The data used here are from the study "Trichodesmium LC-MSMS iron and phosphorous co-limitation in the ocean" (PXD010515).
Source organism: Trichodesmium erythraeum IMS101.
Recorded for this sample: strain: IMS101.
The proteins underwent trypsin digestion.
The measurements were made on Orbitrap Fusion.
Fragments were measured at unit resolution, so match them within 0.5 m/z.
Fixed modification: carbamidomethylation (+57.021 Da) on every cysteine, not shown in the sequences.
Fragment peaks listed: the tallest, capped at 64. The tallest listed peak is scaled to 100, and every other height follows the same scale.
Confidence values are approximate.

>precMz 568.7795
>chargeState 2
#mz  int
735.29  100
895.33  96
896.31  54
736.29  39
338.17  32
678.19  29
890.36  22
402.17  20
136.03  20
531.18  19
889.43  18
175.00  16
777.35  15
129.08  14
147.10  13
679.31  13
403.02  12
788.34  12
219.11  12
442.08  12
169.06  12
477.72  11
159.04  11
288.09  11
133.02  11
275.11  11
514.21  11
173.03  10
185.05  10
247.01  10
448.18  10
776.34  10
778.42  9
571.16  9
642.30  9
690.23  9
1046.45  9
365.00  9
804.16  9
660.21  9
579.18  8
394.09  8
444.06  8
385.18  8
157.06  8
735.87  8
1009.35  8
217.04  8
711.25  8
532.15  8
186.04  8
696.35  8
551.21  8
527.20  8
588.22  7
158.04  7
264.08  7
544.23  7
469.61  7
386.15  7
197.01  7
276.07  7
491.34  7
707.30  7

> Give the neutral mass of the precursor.
It comes to 1135.544 Da, via (m/z − 1.00728) × 2.

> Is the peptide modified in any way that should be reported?
Modifications to report: none.

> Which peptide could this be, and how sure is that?
GAICGFENIR
ID confidence: near certain
Other candidates: none

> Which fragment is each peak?
- 129.08: b2
- 157.06: y1-H2O
- 175.00: y1
- 288.09: y2
- 385.18: y3-NH3
- 402.17: y3 or b4
- 448.18: y7^2
- 514.21: y4-NH3
- 531.18: y4
- 532.15: y4 isotope
- 588.22: b6-H2O
- 678.19: y5
- 679.31: y5 isotope
- 707.30: a7
- 735.29: y6
- 895.33: y7
- 896.31: y7 isotope